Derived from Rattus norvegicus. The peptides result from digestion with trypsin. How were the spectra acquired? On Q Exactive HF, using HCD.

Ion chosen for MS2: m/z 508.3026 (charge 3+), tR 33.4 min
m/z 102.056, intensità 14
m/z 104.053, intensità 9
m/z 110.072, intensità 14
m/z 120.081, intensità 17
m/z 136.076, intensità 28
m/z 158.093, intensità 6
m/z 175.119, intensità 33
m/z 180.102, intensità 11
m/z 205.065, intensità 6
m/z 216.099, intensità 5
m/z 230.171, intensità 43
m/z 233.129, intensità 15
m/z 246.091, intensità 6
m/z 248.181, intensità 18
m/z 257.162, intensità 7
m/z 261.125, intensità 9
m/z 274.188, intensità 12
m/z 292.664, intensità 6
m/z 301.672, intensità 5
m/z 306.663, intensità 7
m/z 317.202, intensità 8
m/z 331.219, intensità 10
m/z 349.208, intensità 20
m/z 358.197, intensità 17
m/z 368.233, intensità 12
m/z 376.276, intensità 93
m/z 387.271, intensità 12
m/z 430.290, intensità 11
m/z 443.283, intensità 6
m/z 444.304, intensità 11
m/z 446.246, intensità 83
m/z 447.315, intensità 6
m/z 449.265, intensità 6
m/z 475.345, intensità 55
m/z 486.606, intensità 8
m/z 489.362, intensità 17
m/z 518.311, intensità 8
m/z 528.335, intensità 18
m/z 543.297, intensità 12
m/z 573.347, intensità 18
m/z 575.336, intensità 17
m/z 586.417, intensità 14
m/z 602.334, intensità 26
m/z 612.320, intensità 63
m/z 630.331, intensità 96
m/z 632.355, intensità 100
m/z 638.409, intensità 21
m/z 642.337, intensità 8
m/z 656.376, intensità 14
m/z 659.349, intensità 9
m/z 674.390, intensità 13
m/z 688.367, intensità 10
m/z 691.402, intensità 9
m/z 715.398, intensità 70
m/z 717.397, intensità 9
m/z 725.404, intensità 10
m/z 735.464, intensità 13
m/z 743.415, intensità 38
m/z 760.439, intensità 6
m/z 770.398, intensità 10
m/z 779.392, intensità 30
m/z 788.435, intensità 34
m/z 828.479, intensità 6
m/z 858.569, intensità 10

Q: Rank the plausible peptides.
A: (+229.16)-TLETNPYVK(+229.16) (prob. 0.99)

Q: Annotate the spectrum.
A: y1+ (376.28); y2+ (475.35); intact tag (230.17); b5+ (788.44); imm(Y) (136.08); y3+ (638.41); b3+ (573.35); b4-H2O+ (656.38); imm(E) (102.06); y4+ (735.46); b4+ (674.39); y4++ (368.23); b2+ (444.30); b1+ (331.22); a5+ (760.44)

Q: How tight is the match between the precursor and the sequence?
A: That is an error of +3.4 ppm, since the calculated m/z is 508.3009.

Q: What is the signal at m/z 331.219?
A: The peak at m/z 331.219 is b1+: the first residue (T), charge 1+.

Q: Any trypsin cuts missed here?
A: Missed sites: 0.